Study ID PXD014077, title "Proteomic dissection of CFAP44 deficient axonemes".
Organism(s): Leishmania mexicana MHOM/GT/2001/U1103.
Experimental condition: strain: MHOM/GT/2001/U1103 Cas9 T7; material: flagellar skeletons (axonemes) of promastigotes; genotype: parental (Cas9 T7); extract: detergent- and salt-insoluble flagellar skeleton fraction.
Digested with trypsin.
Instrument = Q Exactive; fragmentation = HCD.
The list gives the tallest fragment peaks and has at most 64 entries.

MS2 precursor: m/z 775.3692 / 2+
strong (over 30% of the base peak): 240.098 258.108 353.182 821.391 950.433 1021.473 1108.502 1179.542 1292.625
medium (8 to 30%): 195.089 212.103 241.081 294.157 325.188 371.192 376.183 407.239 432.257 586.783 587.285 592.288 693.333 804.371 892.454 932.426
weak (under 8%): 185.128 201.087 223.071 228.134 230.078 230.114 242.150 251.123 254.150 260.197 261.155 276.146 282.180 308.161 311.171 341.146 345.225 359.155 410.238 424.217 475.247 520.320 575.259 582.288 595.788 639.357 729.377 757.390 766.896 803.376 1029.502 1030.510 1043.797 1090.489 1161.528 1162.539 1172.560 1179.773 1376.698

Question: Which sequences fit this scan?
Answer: EQLASAEQTC(+57.02)SGLR
Confidence in the match: 0.99

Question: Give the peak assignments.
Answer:
ion	m/z
y3	345.225
y4	432.257
y5	592.288
y6	693.333
y7	821.391
y8	950.433
y9	1021.473
y10	1108.502
y11	1179.542
y12	1292.625
b2	258.108
b3	371.192
y5-NH3	575.259
y7-H2O	803.376
y7-NH3	804.371
y8-H2O	932.426
y10-H2O	1090.489
y11-H2O	1161.528
b2-H2O	240.098
b2-NH3	241.081
b3-H2O	353.182
b4-H2O	424.217
b6-H2O	582.288
a2	230.114
internal-LA	185.128
internal-AE	201.087
internal-QL	242.150
internal-EQT-H2O	341.146
internal-EQT	359.155

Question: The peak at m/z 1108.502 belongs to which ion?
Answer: At m/z 1108.502 the ion is y10, which denotes the last 10 residues (SAEQTCSGLR), charge 1+.